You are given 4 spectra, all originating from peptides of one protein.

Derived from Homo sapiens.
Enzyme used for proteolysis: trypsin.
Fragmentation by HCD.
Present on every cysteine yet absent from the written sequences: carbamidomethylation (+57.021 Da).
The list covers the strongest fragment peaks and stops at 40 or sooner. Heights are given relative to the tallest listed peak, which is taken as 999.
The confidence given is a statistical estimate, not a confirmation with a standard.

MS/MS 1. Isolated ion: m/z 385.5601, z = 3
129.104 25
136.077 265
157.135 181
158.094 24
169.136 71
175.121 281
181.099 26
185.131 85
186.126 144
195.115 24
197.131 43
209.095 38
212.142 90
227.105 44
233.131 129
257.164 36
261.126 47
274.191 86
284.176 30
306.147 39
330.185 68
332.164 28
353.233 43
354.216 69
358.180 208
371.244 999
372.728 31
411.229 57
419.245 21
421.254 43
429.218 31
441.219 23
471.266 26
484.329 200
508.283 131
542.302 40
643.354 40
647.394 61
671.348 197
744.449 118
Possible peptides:
1. ALEPPYLPVR 0.99
Annotation:
imm Y: 136.08
a2: 157.14
y1-NH3: 158.09
int PV-CO: 169.14
y1: 175.12
b2: 185.13
y3++: 186.13
int PP: 195.12
int PV: 197.13
int EP-H2O: 209.10
int EP: 227.11
int PY-CO: 233.13
y2-NH3: 257.16
int PY: 261.13
y2: 274.19
y3-H2O: 353.23
y3-NH3: 354.22
int PPY: 358.18
y3: 371.24
y6++: 372.73
b4: 411.23
y7++: 421.25
int PPYL: 471.27
y4: 484.33
b5: 508.28
a6: 643.35
y5: 647.39
b6: 671.35
y6: 744.45

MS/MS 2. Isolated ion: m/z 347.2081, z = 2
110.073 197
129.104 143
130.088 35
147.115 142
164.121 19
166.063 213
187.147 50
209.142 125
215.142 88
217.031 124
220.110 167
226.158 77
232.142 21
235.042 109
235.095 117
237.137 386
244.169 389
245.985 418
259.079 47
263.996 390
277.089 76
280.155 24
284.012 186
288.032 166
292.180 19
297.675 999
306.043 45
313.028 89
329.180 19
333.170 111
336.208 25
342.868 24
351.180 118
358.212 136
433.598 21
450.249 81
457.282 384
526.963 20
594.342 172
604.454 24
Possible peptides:
1. VHVNPK 0.99
Annotation:
imm H: 110.07
y1-H2O: 129.10
y1-NH3: 130.09
y1: 147.12
a2: 209.14
y2-H2O: 226.16
b2: 237.14
y2: 244.17
y5++: 297.68
b3: 336.21
int HVN: 351.18
y3: 358.21
b4: 450.25
y4: 457.28
y5: 594.34

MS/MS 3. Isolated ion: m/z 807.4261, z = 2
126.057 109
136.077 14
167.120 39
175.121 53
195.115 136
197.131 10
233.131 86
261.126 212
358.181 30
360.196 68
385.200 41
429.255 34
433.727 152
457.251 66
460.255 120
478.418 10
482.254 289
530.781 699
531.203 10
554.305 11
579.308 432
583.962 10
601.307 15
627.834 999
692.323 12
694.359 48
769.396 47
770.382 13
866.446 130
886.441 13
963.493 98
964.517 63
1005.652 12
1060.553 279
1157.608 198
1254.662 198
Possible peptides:
1. PYVPPPPPPPDGLDR 0.99
Annotation:
imm Y: 136.08
int PP-CO: 167.12
y1: 175.12
int PP: 195.12
int VP: 197.13
a2: 233.13
b2: 261.13
b3: 360.20
y7++: 385.20
a4: 429.26
y8++: 433.73
b4: 457.25
y4: 460.26
y9++: 482.25
y10++: 530.78
b5: 554.31
y11++: 579.31
int PPPPPD: 601.31
y12++: 627.83
y7: 769.40
y8: 866.45
y9: 963.49
y10: 1060.55
y11: 1157.61
y12: 1254.66

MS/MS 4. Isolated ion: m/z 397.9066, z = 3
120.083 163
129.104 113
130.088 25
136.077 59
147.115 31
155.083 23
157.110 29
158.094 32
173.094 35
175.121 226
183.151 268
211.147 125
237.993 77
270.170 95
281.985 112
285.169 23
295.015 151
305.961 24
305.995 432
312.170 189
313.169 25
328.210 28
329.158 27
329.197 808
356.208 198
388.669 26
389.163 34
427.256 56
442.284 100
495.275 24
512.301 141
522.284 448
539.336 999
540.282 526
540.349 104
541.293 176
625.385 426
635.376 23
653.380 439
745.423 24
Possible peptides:
1. RQAPSLPLPGR 0.99
Annotation:
int PG: 155.08
y1-H2O: 157.11
y1-NH3: 158.09
y1: 175.12
int LP-CO: 183.15
int LP: 211.15
y5++: 270.17
b2: 285.17
y3-NH3: 312.17
a3: 328.21
y3: 329.20
b3: 356.21
y4: 442.28
b5-H2O: 522.28
y5: 539.34
a6: 625.39
b6-H2O: 635.38
b6: 653.38

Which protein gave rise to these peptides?
Lysyl oxidase homolog 1 (LOXL1, Q08397).

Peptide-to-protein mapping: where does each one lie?
RQAPSLPLPGR (95-105), PYVPPPPPPPDGLDR (258-272), ALEPPYLPVR (326-335), VHVNPK (535-540).

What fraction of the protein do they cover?
42 of 574 residues, which is 7%.